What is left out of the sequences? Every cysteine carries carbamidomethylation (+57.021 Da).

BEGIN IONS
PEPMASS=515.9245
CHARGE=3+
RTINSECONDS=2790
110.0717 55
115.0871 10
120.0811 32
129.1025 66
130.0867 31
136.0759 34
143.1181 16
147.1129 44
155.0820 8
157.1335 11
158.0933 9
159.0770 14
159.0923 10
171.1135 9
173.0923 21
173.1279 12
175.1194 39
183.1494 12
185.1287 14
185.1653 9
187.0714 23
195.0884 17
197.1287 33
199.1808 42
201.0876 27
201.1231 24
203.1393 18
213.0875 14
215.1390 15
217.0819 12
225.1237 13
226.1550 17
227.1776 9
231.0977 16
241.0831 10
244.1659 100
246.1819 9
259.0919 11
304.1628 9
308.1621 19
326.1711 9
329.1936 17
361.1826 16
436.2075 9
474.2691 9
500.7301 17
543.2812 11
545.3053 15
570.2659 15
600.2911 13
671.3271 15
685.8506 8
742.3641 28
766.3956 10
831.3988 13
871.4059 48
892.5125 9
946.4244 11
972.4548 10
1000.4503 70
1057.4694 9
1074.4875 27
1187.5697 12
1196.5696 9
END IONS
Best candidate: AWRGEAAEELTEIA (prob. 45%); or AWRGEAAEEITEIA (prob. 45%)
Peak identities, assuming the first:
| m/z | ion |
|---|---|
| 203.1393 | y2 |
| 600.2911 | b5 |
| 671.3271 | b6 |
| 742.3641 | b7 |
| 871.4059 | b8 |
| 436.2075 | b8 2+ |
| 1000.4503 | b9 |
| 500.7301 | b9 2+ |
| 185.1287 | y2-H2O |
| 1196.5696 | b11-H2O |
| 972.4548 | a9 |
| 159.0923 | imm(W) |

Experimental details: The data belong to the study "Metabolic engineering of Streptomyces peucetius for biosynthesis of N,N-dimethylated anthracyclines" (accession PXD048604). Sample from Streptomyces peucetius subsp. caesius. The peptides come from proteins digested with trypsin. Spectra from Q Exactive HF, fragmentation method HCD.